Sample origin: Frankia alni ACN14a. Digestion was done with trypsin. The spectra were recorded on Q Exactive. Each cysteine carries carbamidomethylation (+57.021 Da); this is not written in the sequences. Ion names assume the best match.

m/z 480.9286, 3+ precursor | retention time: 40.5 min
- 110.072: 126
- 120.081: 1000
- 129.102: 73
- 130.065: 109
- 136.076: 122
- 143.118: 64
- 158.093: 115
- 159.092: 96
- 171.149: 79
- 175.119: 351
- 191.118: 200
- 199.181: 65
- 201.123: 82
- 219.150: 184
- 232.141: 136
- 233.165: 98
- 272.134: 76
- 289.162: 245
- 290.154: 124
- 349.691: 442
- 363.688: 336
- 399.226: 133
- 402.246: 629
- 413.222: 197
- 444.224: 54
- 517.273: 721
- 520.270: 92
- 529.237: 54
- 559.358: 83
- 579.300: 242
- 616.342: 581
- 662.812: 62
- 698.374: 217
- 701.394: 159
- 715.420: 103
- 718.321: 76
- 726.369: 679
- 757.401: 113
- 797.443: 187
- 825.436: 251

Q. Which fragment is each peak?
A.
* 175.12 = y1 +R
* 232.14 = y2 +G
* 289.16 = y3 +G
* 402.25 = y4 +L
* 517.27 = y5 +D
* 616.34 = y6 +V
* 579.30 = b5
* 290.15 = b5++
* 726.37 = b6 +F
* 363.69 = b6++
* 825.44 = b7 +V
* 413.22 = b7++
* 520.27 = b9++ +VD
* 158.09 = y1-NH3
* 272.13 = y3-NH3
* 698.37 = a6
* 797.44 = a7
* 110.07 = H immonium
* 120.08 = F immonium

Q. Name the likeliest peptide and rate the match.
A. HRDLGFVVDLGGR
Conf.: confident, 99%

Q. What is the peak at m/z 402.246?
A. The signal at m/z 402.246 corresponds to y4, namely the last 4 residues (LGGR), charge 1+.